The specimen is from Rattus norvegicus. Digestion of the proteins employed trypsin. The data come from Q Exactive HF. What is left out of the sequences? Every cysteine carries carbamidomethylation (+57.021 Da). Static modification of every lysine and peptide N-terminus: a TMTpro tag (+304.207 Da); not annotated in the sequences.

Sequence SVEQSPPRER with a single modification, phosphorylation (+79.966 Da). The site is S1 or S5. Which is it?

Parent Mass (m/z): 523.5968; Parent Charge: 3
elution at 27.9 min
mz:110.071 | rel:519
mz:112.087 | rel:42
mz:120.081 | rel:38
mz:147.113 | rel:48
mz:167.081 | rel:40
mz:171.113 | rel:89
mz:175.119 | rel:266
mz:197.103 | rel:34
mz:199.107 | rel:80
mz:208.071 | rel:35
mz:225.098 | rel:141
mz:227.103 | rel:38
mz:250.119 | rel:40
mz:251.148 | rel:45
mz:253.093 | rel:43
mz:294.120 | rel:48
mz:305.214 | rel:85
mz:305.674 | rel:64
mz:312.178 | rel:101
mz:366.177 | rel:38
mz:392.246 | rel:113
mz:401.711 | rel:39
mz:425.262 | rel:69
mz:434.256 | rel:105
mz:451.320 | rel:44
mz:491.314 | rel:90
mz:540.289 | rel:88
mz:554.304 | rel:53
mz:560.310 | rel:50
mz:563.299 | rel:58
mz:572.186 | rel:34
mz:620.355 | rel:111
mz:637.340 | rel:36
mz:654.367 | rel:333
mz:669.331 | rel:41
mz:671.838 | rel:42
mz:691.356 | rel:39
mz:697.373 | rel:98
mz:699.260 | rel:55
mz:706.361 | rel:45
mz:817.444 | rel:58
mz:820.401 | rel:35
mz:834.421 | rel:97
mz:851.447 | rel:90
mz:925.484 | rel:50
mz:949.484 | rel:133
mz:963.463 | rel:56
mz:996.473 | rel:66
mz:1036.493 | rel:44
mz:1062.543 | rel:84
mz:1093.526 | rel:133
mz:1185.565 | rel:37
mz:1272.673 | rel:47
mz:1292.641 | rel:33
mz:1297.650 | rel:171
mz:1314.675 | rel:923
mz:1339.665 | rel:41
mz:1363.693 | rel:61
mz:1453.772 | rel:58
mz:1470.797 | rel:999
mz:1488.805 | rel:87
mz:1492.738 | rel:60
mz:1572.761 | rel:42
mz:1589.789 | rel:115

Supporting ion data: b1 at 392.246, b2 at 491.314 and b3 at 620.355. Fit: S5, not S1. Assigned site S5: SVEQS(ph)PPRER.

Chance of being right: 0.99
Peak labels: imm(R-NH3) = 112.087, y1 = 175.119, whole tag = 305.214, b1 = 392.246, b2 = 491.314, y4-NH3 = 540.289, b3 = 620.355, y5-NH3 = 637.340, y5 = 654.367, b5-H3PO4 = 817.444, y7-H3PO4 = 851.447